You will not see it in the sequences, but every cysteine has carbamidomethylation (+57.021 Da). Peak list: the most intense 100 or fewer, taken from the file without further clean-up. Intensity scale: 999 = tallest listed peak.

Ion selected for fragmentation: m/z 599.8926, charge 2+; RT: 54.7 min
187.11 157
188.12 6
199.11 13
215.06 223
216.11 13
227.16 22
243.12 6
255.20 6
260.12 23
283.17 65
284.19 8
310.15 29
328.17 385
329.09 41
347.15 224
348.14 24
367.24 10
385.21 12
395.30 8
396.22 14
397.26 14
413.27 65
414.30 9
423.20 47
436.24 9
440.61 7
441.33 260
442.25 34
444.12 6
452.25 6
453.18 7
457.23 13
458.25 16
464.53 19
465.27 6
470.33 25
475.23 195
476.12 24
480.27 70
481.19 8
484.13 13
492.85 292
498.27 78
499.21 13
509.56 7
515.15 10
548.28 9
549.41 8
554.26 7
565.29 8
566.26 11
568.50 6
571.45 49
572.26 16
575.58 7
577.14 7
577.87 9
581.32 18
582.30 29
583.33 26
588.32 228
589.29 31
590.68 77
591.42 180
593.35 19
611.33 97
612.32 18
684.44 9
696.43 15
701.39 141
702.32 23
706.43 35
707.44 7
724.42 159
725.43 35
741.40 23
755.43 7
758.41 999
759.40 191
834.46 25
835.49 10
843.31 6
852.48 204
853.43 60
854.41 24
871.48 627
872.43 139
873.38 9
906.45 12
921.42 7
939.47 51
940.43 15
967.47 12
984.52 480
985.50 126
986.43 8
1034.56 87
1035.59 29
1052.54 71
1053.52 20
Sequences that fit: {"TLILGLIQSIK": "99%"}
PTMs: none
Calculated mass: 1197.7697 Da
Precursor mass error: +0.8 ppm
Cleavages seen: 9 of 10
Order taken from the database: T1-L2
Assigned peaks:
mz,ion
758.41,y7
871.48,y8
984.52,y9
328.17,b3
492.85,y9²⁺
441.33,b4
588.32,y5
347.15,y3
215.06,b2
852.48,b8
475.23,y4
759.40,y7 iso1
724.42,b7
187.11,a2
701.39,y6
872.43,y8 iso1
985.50,y9 iso1
611.33,b6
1034.56,b10-H2O
498.27,b5
1052.54,b10
480.27,b5-H2O
413.27,a4
939.47,b9
423.20,b4-H2O
706.43,b7-H2O
725.43,b7 iso1
442.25,b4 iso1
589.29,y5 iso1
310.15,b3-H2O
834.46,b8-H2O
476.12,y4 iso1
260.12,y2
741.40,y7-NH3
702.32,y6 iso1
1053.52,b10 iso1
612.32,b6 iso1
940.43,b9 iso1
499.21,b5 iso1
481.19,b5-H2O iso1
707.44,b7-H2O iso1

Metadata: Conditions of this sample: run type: standard; material: synthetic tryptic peptide pool. Recorded with CID fragmentation (instrument: Orbitrap Fusion ETD). Fragments were measured at unit resolution, so match them within 0.5 m/z. Origin: chemical peptide synthesis.